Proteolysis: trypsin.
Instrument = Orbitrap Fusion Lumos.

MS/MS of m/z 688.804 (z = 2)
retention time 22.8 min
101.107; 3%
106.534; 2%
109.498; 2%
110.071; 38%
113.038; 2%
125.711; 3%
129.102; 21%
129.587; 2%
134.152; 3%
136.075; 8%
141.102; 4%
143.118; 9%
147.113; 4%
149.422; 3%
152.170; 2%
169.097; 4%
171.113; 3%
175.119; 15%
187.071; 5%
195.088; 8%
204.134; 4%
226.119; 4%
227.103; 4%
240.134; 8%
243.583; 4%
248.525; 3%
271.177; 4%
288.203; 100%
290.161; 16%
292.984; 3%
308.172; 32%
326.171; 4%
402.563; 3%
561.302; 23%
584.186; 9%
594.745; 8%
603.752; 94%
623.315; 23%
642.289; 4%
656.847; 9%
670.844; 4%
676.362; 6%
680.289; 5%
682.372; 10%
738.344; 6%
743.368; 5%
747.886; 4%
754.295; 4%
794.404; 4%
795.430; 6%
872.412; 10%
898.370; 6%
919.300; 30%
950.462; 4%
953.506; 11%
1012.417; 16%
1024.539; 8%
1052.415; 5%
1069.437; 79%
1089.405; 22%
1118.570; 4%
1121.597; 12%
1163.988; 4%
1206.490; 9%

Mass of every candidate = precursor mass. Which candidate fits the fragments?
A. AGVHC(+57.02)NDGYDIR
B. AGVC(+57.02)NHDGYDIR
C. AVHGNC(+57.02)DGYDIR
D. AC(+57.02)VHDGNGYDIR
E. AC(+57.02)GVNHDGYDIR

Best fit: C

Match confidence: 99%
Peaks accounted for: y2 at 288.203; y10++ at 603.752; y9 at 1069.437; immonium H at 110.071; b3 at 308.172; y5 at 623.315; b10 at 1089.405; b3-H2O at 290.161; y8 at 1012.417; y1 at 175.119; a2 at 143.118; y10 at 1206.490; y10-H2O++ at 594.745; int(HG) at 195.088; immonium Y at 136.075; y7 at 898.370; y6 at 738.344; prec-NH3++ at 680.289; y9-NH3 at 1052.415; b7 at 754.295; y2-NH3 at 271.177; b2 at 171.113